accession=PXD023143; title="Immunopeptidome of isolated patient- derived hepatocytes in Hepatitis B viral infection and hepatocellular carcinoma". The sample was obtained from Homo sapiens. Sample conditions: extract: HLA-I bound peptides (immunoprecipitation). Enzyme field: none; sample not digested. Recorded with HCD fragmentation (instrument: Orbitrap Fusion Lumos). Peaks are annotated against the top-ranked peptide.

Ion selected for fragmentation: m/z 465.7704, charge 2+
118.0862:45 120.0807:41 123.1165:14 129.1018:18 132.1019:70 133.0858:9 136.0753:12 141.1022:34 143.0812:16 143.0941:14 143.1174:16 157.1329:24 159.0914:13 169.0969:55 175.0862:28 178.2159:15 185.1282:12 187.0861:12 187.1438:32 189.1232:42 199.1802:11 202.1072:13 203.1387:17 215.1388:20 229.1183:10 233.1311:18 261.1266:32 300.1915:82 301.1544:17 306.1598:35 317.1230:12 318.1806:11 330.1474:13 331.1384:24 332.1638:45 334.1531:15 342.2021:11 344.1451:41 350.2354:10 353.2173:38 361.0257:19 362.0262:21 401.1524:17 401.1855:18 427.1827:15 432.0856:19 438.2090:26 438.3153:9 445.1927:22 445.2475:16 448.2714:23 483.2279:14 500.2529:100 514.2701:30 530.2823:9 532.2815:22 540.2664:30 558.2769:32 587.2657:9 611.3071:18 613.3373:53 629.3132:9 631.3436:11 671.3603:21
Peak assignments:
| m/z | ion |
|---|---|
| 132.1019 | y1 +L |
| 203.1387 | y2 +A |
| 300.1915 | y3 +P |
| 185.1282 | b2 +AL |
| 332.1638 | b3 +M(ox) |
| 445.2475 | b4 +I |
| 532.2815 | b5 +S |
| 631.3436 | b6 +V |
| 514.2701 | b5-H2O |
| 613.3373 | b6-H2O |
| 157.1329 | a2 |
Peptide matches: {"ALM(ox)ISVPAL": 0.99}
Modified residues: oxidation on M3
Elemental formula: C42H75N9O12S
Mass error: +0.7 ppm
Matched intensity: 25%
Backbone bonds with an ion: 7 of 8
From protein: Protrudin (ZFYVE27, Q5T4F4)
Protein's organism: Homo sapiens